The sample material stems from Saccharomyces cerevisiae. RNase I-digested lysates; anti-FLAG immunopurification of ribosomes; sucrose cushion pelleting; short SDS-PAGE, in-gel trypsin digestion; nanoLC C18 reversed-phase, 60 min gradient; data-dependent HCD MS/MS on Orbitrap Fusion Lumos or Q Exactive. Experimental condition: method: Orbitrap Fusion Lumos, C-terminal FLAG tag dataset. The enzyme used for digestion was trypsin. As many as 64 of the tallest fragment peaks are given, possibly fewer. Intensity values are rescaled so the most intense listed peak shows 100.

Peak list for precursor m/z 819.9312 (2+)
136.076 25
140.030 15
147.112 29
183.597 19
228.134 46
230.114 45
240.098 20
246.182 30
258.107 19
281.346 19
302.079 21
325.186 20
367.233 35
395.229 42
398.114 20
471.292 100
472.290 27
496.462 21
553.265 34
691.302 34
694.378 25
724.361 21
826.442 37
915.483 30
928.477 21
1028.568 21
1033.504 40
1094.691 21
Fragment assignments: 147.112 -> y1; 246.182 -> y2; 471.292 -> y5; 915.483 -> y9; 1028.568 -> y10; 395.229 -> b4; 367.233 -> a4; 228.134 -> GAV internal; 325.186 -> PGAV internal
Assignment: [Gln->pyro-Glu]-QVALSEIESLDPGAVK (prob. 90%)
Formula: C72H119N17O26
Calculated mass: 1637.8512 Da
Mass error: -2.1 ppm
Matched intensity: 42%
Backbone bonds with an ion: 6 of 15
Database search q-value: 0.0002
Protein: Large ribosomal subunit protein bL19m (IMG1, P25626)
Residues whose order the peaks leave open: Q1-L4, S5-E6, E8-D11, P12-A14